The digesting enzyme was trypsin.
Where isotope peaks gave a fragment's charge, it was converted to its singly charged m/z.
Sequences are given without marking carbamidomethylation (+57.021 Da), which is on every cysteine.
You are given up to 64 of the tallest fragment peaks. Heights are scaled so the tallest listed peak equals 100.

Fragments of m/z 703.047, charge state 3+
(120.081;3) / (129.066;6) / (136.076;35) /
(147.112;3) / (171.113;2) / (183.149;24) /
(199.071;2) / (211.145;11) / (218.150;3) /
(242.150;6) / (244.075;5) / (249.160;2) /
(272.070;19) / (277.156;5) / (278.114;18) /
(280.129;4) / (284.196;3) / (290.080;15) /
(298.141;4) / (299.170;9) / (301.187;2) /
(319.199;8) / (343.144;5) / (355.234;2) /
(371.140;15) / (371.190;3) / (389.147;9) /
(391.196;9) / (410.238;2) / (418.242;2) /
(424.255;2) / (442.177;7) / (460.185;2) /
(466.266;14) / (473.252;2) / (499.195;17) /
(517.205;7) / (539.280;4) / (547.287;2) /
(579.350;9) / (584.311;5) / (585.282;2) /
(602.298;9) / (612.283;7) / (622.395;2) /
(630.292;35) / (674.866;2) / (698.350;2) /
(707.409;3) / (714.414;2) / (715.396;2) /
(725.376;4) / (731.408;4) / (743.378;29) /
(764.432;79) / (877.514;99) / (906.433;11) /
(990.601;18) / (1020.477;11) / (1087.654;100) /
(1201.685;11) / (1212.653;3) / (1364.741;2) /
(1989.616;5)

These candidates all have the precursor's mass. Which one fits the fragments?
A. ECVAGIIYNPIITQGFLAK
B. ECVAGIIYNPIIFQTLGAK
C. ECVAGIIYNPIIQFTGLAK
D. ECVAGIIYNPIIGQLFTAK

D; ECVAGIIYNPIIGQLFTAK.

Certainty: 99%
Fragment assignments: immonium F at 120.081 | int. AG at 129.066 | immonium Y at 136.076 | y1 at 147.112 | int. VA at 171.113 | int. PI-CO at 183.149 | int. PI at 211.145 | y2 at 218.150 | int. QL at 242.150 | int. IY-CO at 249.160 | b2-H2O at 272.070 | int. IY at 277.156 | int. YN at 278.114 | int. GII at 284.196 | b2 at 290.080 | int. IGQ at 299.170 | y3-H2O at 301.187 | y3 at 319.199 | int. AGII at 355.234 | b3-H2O at 371.140 | b3 at 389.147 | int. IYN at 391.196 | b4-H2O at 442.177 | b4 at 460.185 | y4 at 466.266 | b5-H2O at 499.195 | b5 at 517.205 | y5 at 579.350 | a6 at 602.298 | b6-H2O at 612.283 | int. PIIGQL at 622.395 | b6 at 630.292 | y6 at 707.409 | b7-H2O at 725.376 | b7 at 743.378 | y7 at 764.432 | y8 at 877.514 | b8 at 906.433 | y9 at 990.601 | b9 at 1020.477 | y10 at 1087.654 | y11 at 1201.685 | y12 at 1364.741